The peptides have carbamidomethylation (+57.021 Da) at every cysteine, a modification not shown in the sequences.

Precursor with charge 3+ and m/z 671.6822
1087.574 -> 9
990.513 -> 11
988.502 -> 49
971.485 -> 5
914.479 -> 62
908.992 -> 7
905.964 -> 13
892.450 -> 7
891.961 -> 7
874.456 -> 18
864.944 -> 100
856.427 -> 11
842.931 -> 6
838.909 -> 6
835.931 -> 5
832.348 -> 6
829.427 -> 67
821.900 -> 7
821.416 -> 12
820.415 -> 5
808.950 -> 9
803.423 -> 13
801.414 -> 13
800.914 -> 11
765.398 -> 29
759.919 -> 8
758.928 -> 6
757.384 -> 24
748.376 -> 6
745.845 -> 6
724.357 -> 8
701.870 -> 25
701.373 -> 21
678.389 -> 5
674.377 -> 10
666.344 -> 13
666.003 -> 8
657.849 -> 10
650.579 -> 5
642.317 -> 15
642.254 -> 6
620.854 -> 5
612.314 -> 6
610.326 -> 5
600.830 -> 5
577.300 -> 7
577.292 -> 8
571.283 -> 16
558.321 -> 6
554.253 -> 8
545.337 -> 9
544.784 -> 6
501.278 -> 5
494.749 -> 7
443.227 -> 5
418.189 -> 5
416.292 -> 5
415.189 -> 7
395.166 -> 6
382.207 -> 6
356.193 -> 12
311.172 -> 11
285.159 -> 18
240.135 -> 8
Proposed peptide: GQVAGAQSNLVNAEEELKR
Reliability: 99%
Elemental formula: C83H141N27O31; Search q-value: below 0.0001
What each peak is: b3 285.159, b4 356.193, y3 416.292, y8^2+ 494.749, y4 545.337, y10^2+ 600.830, b7 612.314, y11^2+ 657.849, prec-17^3+ 666.003, y5 674.377, y12^2+ 701.373, y12^2+ 13C 701.870, y13^2+ 765.398, y14^2+ 800.914, y14^2+ 13C 801.414, y6 803.423, y15-18^2+ 820.415, y15^2+ 829.427, y16-17^2+ 856.427, y16^2+ 864.944, y7 874.456, y17-17^2+ 905.964, y17^2+ 914.479, y8-17 971.485, y8 988.502, y9 1087.574

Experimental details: Species: Flavobacterium sp. F52. Sample conditions: strain: DSM2064 (UW101); material: whole cells; medium: minimal A medium with xyloglucan. Proteins were digested with trypsin. Instrument: Orbitrap Fusion.